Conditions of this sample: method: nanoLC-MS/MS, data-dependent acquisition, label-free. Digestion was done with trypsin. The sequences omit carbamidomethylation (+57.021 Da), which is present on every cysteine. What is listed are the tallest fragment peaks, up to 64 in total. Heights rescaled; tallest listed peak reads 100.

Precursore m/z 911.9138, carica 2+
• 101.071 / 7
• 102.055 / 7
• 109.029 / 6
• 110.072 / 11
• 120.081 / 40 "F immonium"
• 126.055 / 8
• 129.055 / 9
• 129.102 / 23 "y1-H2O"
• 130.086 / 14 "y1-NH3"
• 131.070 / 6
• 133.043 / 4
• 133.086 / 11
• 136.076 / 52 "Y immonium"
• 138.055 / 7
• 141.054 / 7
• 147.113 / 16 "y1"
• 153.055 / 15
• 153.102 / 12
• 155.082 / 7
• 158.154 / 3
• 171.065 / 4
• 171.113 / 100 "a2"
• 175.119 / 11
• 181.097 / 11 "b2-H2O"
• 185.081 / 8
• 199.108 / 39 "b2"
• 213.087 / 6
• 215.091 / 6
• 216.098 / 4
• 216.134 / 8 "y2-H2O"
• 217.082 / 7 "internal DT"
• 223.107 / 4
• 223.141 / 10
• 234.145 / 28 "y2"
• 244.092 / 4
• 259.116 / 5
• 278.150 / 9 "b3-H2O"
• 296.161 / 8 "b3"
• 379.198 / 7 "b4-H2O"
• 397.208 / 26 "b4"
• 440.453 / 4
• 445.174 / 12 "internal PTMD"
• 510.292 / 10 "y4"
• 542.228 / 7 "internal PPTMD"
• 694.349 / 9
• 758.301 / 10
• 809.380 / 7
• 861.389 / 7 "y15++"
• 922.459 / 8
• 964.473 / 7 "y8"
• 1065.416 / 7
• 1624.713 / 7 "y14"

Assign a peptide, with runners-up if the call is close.
  TPPTMDTDGSYFLYSK	near certain, 99%

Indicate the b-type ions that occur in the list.
b2, b3 and b4.